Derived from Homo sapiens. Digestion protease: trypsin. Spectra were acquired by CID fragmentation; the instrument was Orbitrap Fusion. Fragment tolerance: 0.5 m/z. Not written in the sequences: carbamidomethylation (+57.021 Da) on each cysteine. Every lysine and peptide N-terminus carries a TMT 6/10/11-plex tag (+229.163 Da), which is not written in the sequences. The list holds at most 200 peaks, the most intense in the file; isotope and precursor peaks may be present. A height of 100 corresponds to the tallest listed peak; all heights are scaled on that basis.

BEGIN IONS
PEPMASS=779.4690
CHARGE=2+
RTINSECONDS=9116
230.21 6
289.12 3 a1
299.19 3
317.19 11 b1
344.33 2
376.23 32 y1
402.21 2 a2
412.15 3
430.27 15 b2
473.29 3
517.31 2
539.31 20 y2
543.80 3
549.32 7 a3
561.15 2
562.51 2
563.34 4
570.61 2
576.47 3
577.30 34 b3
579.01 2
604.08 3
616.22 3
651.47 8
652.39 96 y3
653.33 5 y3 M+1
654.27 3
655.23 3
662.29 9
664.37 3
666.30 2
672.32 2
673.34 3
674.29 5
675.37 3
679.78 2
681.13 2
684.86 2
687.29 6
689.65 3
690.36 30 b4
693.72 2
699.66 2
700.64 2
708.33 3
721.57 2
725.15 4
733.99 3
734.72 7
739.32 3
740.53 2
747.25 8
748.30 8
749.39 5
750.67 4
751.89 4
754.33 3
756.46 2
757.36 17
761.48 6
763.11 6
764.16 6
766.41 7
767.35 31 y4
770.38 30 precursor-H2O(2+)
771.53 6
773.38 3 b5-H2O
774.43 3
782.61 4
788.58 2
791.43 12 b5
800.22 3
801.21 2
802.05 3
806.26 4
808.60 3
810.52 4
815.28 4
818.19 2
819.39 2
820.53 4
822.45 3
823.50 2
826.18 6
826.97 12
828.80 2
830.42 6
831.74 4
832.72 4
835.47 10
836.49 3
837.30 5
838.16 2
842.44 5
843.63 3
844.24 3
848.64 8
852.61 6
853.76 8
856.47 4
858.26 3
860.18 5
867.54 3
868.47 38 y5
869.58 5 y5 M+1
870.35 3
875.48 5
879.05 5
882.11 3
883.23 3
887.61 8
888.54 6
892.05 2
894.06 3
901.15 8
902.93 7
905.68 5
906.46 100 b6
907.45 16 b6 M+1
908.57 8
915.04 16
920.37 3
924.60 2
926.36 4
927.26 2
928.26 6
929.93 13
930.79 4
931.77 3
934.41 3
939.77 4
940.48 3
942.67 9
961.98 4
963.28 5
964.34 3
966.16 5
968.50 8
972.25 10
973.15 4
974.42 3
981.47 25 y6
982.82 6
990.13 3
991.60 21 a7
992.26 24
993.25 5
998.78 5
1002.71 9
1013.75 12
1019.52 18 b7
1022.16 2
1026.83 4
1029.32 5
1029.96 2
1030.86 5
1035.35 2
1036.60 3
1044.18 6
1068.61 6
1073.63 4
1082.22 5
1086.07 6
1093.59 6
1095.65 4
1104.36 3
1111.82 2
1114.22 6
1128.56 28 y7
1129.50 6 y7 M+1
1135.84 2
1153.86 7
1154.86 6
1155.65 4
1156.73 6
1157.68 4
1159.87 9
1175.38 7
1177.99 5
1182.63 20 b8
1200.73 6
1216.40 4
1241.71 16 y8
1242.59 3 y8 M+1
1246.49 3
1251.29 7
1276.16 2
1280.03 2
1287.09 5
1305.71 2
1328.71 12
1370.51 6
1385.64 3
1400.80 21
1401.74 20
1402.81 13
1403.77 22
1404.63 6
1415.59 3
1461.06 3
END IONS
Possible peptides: {"SLFLTDLYK": "very strong"}
Modified residues: only the fixed ones; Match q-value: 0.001; Precursor neutral mass: 1556.923 Da; Termini: one end was not made by the enzyme; Stretches of unproven order: none